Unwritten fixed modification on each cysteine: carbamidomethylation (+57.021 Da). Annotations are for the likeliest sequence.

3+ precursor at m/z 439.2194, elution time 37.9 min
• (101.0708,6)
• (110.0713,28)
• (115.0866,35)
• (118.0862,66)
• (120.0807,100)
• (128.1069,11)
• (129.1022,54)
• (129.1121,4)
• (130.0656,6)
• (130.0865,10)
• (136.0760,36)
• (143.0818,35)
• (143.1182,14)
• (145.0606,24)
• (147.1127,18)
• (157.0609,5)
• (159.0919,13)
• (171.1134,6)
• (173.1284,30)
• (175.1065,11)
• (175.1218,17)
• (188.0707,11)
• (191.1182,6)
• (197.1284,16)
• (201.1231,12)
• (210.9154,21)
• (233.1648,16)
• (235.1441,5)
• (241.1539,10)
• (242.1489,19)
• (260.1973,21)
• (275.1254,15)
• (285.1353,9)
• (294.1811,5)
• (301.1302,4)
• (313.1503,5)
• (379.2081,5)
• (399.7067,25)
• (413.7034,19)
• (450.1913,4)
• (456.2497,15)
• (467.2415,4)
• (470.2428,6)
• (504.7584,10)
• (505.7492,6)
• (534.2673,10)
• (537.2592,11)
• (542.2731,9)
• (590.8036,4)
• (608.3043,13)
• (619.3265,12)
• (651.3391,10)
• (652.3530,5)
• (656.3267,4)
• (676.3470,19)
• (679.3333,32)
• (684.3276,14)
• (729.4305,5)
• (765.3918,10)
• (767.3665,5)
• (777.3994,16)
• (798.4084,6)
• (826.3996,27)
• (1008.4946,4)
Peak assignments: imm. H (110.0713); a2 (115.0866); y1 (118.0862); imm. F (120.0807); imm. Y (136.0760); b2 (143.0818); internal-AV-CO (143.1182); internal-AV (171.1134); internal-IS-CO (173.1284); y2 (175.1065); internal-IS (201.1231); b3 (242.1489); internal-HH (275.1254); internal-HF (285.1353); internal-YH (301.1302); b7++ (413.7034); b8++ (470.2428); b9-H2O++ (504.7584); internal-VYHH (537.2592); b5 (542.2731); a6 (651.3391); b6 (679.3333); a7 (798.4084); b7 (826.3996); b9-H2O (1008.4946)
Candidate peptides: {"AAVYHHFISDGV": "high, 99%"}
Modified residues: none; Elemental formula: C61H86N16O17; Calculated monoisotopic mass: 1314.6357 Da; Bond coverage: 8 of 11; Protein's organism: Homo sapiens; Cleavage: one end was not made by the enzyme; Order not shown by the fragments: Y4-H5, S9-D10

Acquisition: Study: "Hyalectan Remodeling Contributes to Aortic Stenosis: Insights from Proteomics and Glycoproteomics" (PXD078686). The sample is from Homo sapiens. Human aortic valve leaflets from heart transplant donors (controls) and from patients with calcific aortic valve disease, the latter split into noncalcified and calcified regions, were profiled by extracellular matrix proteomics to study hyalectan remodelling. This dataset holds the guanidine hydrochloride (core matrisome) extracts. The sample: material: aortic valve leaflet; extract: 4 M guanidine hydrochloride extract (core matrisome), deglycosylated. The sample was digested using trypsin. Tandem mass spectra were obtained on Q Exactive HF by means of HCD fragmentation.